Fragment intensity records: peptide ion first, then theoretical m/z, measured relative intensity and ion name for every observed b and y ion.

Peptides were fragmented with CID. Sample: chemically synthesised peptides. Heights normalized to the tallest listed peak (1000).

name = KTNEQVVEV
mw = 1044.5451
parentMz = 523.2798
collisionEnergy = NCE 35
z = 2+
799.431 : 1000 <b7>
464.740 : 949 <b8²⁺>
928.473 : 433 <b8>
700.362 : 304 <b6>
247.129 : 238 <y2>
400.219 : 158 <b7²⁺>
346.197 : 125 <y3>
473.235 : 68 <b4>
601.294 : 60 <b5>
230.150 : 47 <b2>
445.266 : 43 <y4>
573.324 : 39 <y5>
350.685 : 20 <b6²⁺>
702.367 : 10 <y6>
344.193 : 7 <b3>
816.410 : 7 <y7>
917.457 : 2 <y8>
301.151 : 1 <b5²⁺>
237.121 : 1 <b4²⁺>

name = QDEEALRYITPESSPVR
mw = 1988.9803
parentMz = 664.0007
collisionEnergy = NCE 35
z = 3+
771.400 : 1000 <y7>
386.203 : 759 <y7²⁺>
610.301 : 707 <b10²⁺>
872.447 : 484 <y8>
436.727 : 373 <y8²⁺>
545.304 : 335 <y5>
559.777 : 311 <b9²⁺>
1219.595 : 156 <b10>
658.828 : 143 <b11²⁺>
744.912 : 124 <y13²⁺>
652.852 : 124 <y11²⁺>
674.347 : 106 <y6>
503.235 : 94 <b8²⁺>
1118.548 : 89 <b9>
858.907 : 78 <b15²⁺>
709.394 : 74 <y12²⁺>
809.433 : 62 <y14²⁺>
458.272 : 56 <y4>
810.381 : 53 <b14²⁺>
371.240 : 45 <y3>
766.865 : 44 <b13²⁺>
1005.464 : 41 <b8>
842.400 : 27 <b7>
908.442 : 24 <b16²⁺>
985.531 : 22 <y9>
244.093 : 21 <b2>
373.135 : 19 <b3>
931.468 : 17 <y16²⁺>
502.178 : 14 <b4>
723.349 : 13 <b12²⁺>
1148.595 : 13 <y10>
421.704 : 11 <b7²⁺>
573.215 : 11 <b5>
493.269 : 9 <y9²⁺>
686.299 : 7 <b6>
273.156 : 4 <y5²⁺>

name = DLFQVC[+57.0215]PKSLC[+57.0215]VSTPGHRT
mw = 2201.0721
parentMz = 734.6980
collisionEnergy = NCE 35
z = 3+
800.390 : 1000 <y14²⁺>
567.300 : 964 <y5>
849.924 : 771 <y15²⁺>
674.823 : 645 <b11²⁺>
913.954 : 533 <y16²⁺>
720.375 : 496 <y13²⁺>
755.379 : 481 <y7>
987.488 : 376 <y17²⁺>
668.347 : 294 <y6>
603.314 : 272 <b5>
854.448 : 176 <y8>
504.245 : 172 <b4>
724.357 : 122 <b12²⁺>
763.344 : 122 <b6>
376.187 : 103 <b3>
284.154 : 102 <y5²⁺>
470.247 : 95 <y4>
276.167 : 87 <y2>
963.964 : 82 <b17²⁺>
1188.608 : 79 <b10>
988.492 : 77 <b8>
1014.479 : 72 <y9>
767.873 : 70 <b13²⁺>
818.397 : 63 <b14²⁺>
564.285 : 57 <y10²⁺>
860.397 : 56 <b7>
507.743 : 55 <y9²⁺>
1042.014 : 54 <b18²⁺>
334.677 : 52 <y6²⁺>
1348.639 : 49 <b11>
1075.524 : 43 <b9>
594.808 : 41 <b10²⁺>
671.848 : 40 <y12²⁺>
229.118 : 40 <b2>
413.226 : 32 <y3>
378.193 : 27 <y7²⁺>
895.434 : 27 <b16²⁺>
1447.707 : 25 <b12>
1127.563 : 25 <y10>
1214.595 : 19 <y11>
866.923 : 17 <b15²⁺>
1635.787 : 15 <b14>
1534.739 : 13 <b13>
538.266 : 11 <b9²⁺>
1439.742 : 6 <y13>
207.116 : 5 <y3²⁺>